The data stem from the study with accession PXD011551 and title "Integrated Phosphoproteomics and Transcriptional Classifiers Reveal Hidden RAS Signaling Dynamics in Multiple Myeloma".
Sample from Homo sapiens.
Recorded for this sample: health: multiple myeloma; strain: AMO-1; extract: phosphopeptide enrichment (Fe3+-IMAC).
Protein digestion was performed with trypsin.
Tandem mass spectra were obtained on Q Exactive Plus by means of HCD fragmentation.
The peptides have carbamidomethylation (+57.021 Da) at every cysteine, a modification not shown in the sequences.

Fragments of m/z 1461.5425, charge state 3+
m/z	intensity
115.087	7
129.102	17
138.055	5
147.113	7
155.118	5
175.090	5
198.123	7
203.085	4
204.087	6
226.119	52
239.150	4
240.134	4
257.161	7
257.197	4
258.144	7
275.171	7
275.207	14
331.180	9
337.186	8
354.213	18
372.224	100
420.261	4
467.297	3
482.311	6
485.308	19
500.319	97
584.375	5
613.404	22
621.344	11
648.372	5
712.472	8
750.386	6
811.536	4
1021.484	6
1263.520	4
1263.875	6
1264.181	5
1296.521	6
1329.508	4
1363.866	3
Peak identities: y1 = 147.113; y2 = 275.207; y4 = 500.319; y5 = 613.404; y6 = 712.472; y7 = 811.536; b2 = 203.085; y1-18 = 129.102; y2-18 = 257.197; y4-18 = 482.311; a2 = 175.090; internal PQK = 354.213; internal PPPK = 420.261; internal IPQK = 467.297; internal PPPKEV = 648.372
Proposed peptide: MAPPPKEVEEDS[Phospho]EDEEMS[Phospho]EDEEDDS[Phospho]S[Phospho]GEEVVIPQKK
Estimated confidence: 0.40
Next best: something else - 0.60